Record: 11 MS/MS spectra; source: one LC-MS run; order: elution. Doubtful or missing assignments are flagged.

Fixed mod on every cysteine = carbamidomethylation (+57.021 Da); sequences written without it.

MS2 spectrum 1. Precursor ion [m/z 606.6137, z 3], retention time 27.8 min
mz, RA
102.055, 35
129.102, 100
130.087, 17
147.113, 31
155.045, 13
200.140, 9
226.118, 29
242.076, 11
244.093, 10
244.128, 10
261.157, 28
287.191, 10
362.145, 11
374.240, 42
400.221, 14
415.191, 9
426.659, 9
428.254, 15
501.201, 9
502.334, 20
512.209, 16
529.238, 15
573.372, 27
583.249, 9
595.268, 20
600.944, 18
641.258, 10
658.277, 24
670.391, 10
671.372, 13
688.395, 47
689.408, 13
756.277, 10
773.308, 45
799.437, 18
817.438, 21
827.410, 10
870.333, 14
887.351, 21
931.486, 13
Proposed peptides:
#1 [+27.9949]-SGNKNEDNNEDAKLNK (confidence 90%)
Labelled peaks: 147.11 is y1+; 261.16 is y2+; 374.24 is y3+; 502.33 is y4+; 573.37 is y5+; 287.19 is y5++; 688.40 is y6+; 817.44 is y7+; 931.49 is y8+; 415.19 is b4+; 529.24 is b5+; 658.28 is b6+; 773.31 is b7+; 887.35 is b8+; 501.20 is b9++; 129.10 is y1-H2O+; 130.09 is y1-NH3+; 244.13 is y2-NH3+; 670.39 is y6-H2O+; 671.37 is y6-NH3+; 799.44 is y7-H2O+; 400.22 is y7-H2O++; 155.05 is b2-H2O+; 512.21 is b5-NH3+; 641.26 is b6-NH3+; 756.28 is b7-NH3+; 870.33 is b8-NH3+; 600.94 is p-NH3+++; 200.14 is internal AK; 244.09 is internal NE; 102.06 is Imm-E

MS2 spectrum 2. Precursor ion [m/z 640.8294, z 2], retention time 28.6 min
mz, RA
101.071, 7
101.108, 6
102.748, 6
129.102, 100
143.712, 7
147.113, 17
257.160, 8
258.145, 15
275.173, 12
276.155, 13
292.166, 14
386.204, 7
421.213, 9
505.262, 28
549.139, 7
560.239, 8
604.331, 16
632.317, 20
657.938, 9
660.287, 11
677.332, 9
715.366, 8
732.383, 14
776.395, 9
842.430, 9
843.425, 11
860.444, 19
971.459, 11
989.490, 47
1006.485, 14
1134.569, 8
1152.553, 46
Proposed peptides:
#1 KYEQQVTQ[+0.9840]QK (confidence 95%)
Labelled peaks: 147.11 is y1+; 275.17 is y2+; 505.26 is y4+; 604.33 is y5+; 732.38 is y6+; 860.44 is y7+; 989.49 is y8+; 1152.55 is y9+; 292.17 is b2+; 421.21 is b3+; 677.33 is b5+; 776.40 is b6+; 1006.49 is b8+; 129.10 is y1-H2O+; 257.16 is y2-H2O+; 258.15 is y2-NH3+; 386.20 is y3-H2O+; 715.37 is y6-NH3+; 842.43 is y7-H2O+; 843.43 is y7-NH3+; 101.11 is a1+; 632.32 is p-NH3++; 101.07 is Imm-Q

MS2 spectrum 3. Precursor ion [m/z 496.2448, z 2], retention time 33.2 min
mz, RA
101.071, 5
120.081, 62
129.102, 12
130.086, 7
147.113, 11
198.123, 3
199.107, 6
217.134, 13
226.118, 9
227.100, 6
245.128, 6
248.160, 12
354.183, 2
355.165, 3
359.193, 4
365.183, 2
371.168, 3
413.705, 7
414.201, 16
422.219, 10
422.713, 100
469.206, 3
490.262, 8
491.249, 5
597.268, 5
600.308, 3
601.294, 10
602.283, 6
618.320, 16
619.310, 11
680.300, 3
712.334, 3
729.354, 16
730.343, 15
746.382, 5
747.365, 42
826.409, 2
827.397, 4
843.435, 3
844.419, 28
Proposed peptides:
#1 FPQ[+0.9840]QNQTK (confidence 35%)
#2 FPQQN[+0.9840]QTK (confidence 25%)
#3 FPQQNQ[+0.9840]TK (confidence 25%)
#4 FPQQ[+0.9840]NQTK (confidence 10%)
The fragments leave the site open.
Labelled peaks, taking the likeliest candidate: 147.11 is y1+; 248.16 is y2+; 490.26 is y4+; 618.32 is y5+; 747.37 is y6+; 844.42 is y7+; 422.71 is y7++; 245.13 is b2+; 129.10 is y1-H2O+; 130.09 is y1-NH3+; 359.19 is y3-NH3+; 600.31 is y5-H2O+; 601.29 is y5-NH3+; 729.35 is y6-H2O+; 730.34 is y6-NH3+; 365.18 is y6-H2O++; 826.41 is y7-H2O+; 827.40 is y7-NH3+; 413.71 is y7-H2O++; 414.20 is y7-NH3++; 217.13 is a2+; 371.17 is internal QNQ; 469.21 is internal PQ[+0.9840]QN; 101.07 is Imm-Q; 120.08 is Imm-F

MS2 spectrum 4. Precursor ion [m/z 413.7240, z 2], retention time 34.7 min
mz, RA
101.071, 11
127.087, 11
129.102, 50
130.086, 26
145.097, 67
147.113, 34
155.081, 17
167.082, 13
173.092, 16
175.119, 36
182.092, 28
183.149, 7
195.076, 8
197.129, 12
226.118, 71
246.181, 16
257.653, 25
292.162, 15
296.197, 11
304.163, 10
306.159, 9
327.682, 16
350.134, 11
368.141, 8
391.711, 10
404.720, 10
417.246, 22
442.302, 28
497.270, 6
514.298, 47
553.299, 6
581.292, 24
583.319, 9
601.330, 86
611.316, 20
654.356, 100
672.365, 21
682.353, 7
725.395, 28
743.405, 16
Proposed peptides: unidentified

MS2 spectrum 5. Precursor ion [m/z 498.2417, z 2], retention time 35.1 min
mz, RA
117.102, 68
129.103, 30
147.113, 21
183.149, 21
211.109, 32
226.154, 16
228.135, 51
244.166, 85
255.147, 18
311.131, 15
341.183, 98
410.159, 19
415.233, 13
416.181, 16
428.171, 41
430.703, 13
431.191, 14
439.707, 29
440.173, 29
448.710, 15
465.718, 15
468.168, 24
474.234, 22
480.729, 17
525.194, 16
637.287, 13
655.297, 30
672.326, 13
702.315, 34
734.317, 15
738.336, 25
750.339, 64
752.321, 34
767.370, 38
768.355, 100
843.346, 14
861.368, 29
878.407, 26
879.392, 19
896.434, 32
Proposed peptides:
#1 VQSELGNPK and an aluminium ion in place of three protons (+23.958 Da), position not fixed by the fragments (confidence 90%)
Labelled peaks: 147.11 is y1+; 244.17 is y2+; 415.23 is y4+; 768.36 is y7+; 448.71 is y8++; 228.14 is b2+; 468.17 is b4+; 752.32 is b7+; 129.10 is y1-H2O+; 226.15 is y2-H2O+; 341.18 is y3-NH3+; 750.34 is y7-H2O+; 878.41 is y8-H2O+; 879.39 is y8-NH3+; 439.71 is y8-H2O++; 211.11 is b2-NH3+; 734.32 is b7-H2O+; 440.17 is a4+

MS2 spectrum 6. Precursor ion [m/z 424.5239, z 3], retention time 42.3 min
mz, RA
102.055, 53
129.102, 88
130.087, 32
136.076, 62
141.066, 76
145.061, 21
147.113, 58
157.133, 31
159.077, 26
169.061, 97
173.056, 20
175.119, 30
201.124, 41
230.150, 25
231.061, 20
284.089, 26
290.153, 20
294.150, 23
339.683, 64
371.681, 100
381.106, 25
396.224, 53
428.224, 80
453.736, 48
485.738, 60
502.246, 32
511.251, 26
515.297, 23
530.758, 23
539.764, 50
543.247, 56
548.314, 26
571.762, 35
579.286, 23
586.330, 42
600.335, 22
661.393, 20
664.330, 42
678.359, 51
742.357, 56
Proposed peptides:
#1 EGN[+0.9840]DLYREM[+15.9949]K (confidence 99%)
Labelled peaks: 147.11 is y1+; 294.15 is y2+; 579.29 is y4+; 290.15 is y4++; 742.36 is y5+; 371.68 is y5++; 428.22 is y6++; 485.74 is y7++; 543.25 is y8++; 571.76 is y9++; 129.10 is y1-H2O+; 130.09 is y1-NH3+; 230.15 is y2-CH4SO+; 515.30 is y4-CH4SO+; 678.36 is y5-CH4SO+; 339.68 is y5-CH4SO++; 396.22 is y6-CH4SO++; 453.74 is y7-CH4SO++; 511.25 is y8-CH4SO++; 539.76 is y9-CH4SO++; 169.06 is b2-H2O+; 284.09 is b3-H2O+; 102.06 is a1+; 159.08 is a2+; 145.06 is internal GN[+0.9840]-CO; 173.06 is internal GN[+0.9840]; 231.06 is internal N[+0.9840]D; 136.08 is Imm-Y

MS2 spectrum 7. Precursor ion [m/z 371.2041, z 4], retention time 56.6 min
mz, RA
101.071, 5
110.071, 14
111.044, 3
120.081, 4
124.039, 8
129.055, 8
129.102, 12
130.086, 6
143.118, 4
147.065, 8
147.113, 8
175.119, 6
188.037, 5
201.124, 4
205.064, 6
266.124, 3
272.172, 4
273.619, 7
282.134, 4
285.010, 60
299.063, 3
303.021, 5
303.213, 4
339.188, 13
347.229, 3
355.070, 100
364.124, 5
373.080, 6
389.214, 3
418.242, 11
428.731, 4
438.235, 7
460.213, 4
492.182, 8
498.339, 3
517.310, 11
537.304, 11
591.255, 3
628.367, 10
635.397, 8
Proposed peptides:
#1 HQTELTHHLLPR (confidence 60%)
Labelled peaks: 175.12 is y1+; 272.17 is y2+; 498.34 is y4+; 635.40 is y5+; 266.12 is b2+; 101.07 is Imm-Q; 110.07 is Imm-H

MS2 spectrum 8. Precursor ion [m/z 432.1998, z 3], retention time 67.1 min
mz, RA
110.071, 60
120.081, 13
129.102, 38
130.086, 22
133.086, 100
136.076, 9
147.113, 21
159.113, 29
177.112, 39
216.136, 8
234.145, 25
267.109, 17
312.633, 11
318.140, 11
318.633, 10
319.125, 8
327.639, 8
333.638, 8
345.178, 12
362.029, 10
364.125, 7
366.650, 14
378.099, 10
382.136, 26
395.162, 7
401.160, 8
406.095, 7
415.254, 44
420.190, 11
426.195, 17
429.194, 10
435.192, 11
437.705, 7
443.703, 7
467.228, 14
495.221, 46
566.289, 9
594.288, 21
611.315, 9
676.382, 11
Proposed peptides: unassigned

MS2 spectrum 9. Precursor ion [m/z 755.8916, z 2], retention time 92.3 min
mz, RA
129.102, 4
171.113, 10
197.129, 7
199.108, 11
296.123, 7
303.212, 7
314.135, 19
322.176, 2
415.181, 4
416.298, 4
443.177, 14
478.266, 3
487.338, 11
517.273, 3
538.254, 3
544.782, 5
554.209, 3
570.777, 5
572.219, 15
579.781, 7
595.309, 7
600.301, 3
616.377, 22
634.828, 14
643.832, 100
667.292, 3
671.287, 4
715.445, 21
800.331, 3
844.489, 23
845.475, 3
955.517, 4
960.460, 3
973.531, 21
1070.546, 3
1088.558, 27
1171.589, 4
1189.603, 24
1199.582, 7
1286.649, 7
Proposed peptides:
#1 [-18.0106]-EIPTDEEVEAIRK (confidence 70%)
Labelled peaks: 303.21 is y2+; 416.30 is y3+; 487.34 is y4+; 616.38 is y5+; 715.45 is y6+; 844.49 is y7+; 973.53 is y8+; 1088.56 is y9+; 544.78 is y9++; 1189.60 is y10+; 595.31 is y10++; 1286.65 is y11+; 643.83 is y11++; 322.18 is b3+; 538.25 is b5+; 667.29 is b6+; 129.10 is y1-H2O+; 955.52 is y8-H2O+; 478.27 is y8-H2O++; 1070.55 is y9-H2O+; 1171.59 is y10-H2O+; 634.83 is y11-H2O++; 197.13 is a2+; 171.11 is internal PT-CO; 199.11 is internal PT; 296.12 is internal PTD-H2O; 314.14 is internal PTD; 443.18 is internal PTDE; 572.22 is internal PTDEE; 671.29 is internal PTDEEV

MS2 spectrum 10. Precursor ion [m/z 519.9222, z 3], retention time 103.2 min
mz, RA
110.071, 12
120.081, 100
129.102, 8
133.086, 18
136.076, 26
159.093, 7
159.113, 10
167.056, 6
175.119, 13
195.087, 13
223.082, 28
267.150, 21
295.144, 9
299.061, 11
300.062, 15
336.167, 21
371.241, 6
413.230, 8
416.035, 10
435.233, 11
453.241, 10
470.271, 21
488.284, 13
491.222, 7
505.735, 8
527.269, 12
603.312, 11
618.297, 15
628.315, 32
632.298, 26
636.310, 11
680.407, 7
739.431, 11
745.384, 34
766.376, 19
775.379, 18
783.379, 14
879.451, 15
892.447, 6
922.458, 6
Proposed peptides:
#1 [+27.9949]-GHLVSNFFTNHTR (confidence 85%)
Labelled peaks: 175.12 is y1+; 413.23 is y3+; 527.27 is y4+; 628.32 is y5+; 775.38 is y6+; 922.46 is y7+; 223.08 is b2+; 336.17 is b3+; 435.23 is b4+; 636.31 is b6+; 783.38 is b7+; 618.30 is b6-H2O+; 195.09 is a2+; 267.15 is internal FF-CO; 295.14 is internal FF; 110.07 is Imm-H; 120.08 is Imm-F

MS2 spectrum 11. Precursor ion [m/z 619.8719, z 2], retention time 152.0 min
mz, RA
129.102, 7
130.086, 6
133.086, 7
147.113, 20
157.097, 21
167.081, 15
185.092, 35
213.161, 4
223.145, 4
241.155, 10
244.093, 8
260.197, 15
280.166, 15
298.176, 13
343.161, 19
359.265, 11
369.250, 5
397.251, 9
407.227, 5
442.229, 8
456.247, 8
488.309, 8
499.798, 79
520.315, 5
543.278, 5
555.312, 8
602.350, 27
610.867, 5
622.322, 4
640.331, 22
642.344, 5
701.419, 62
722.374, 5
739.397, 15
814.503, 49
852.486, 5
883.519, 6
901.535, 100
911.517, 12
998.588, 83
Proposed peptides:
#1 [+27.9949]-VLPSIVNEVLK (confidence 85%)
Labelled peaks: 147.11 is y1+; 260.20 is y2+; 359.27 is y3+; 488.31 is y4+; 602.35 is y5+; 701.42 is y6+; 814.50 is y7+; 901.54 is y8+; 998.59 is y9+; 499.80 is y9++; 241.16 is b2+; 129.10 is y1-H2O+; 130.09 is y1-NH3+; 883.52 is y8-H2O+; 223.15 is b2-H2O+; 407.23 is b4-H2O+; 520.32 is b5-H2O+; 213.16 is a2+; 610.87 is p-H2O++; 157.10 is internal PS-CO; 167.08 is internal PS-H2O; 185.09 is internal PS; 244.09 is internal NE; 280.17 is internal LPS-H2O; 298.18 is internal LPS; 343.16 is internal VNE; 442.23 is internal VNEV; 456.25 is internal IVNE; 640.33 is internal PSIVNE

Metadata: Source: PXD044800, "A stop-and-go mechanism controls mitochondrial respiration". Sample source (organism): Saccharomyces cerevisiae. Digested with trypsin. The data come from Orbitrap Exploris 480.